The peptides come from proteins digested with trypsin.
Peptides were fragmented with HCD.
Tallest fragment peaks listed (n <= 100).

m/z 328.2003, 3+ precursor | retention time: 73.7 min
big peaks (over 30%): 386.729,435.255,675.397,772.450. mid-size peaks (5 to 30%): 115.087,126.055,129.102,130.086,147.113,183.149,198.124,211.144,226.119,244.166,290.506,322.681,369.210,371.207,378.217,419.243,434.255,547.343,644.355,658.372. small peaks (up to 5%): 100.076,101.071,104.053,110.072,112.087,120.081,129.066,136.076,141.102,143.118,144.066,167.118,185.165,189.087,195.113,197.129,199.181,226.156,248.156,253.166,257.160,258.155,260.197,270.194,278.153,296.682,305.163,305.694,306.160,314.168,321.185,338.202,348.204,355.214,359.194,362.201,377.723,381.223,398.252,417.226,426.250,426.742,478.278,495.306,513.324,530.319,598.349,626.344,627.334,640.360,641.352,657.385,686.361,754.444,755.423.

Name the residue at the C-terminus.
That is lysine (K).

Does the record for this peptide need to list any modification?
Negative.

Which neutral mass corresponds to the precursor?
981.579 Da, i.e. (m/z − 1.00728) × 3.

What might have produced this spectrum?
LPPQLRMK [confident, 99%]

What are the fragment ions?
386.729: y6++; 675.397: y5; 772.450: y6; 435.255: y7++; 547.343: y4; 290.506: y7+++; 183.149: a2; 226.119: int. PQ; 129.102: y1-H2O; 147.113: y1; 658.372: y5-NH3; 130.086: y1-NH3; 211.144: b2; 378.217: y6-NH3++; 198.124: int. PQ-CO; 434.255: y3; 495.306: int. PQLR; 755.423: y6-NH3; 426.742: y7-NH3++; 338.202: y5++; 278.153: y2; 195.113: int. PP; 626.344: int. PQLRM; 417.226: y3-NH3; 398.252: int. QLR; 258.155: y6+++; 167.118: int. PP-CO; 104.053: imm M; 101.071: imm Q; 270.194: int. LR; 112.087: imm R-NH3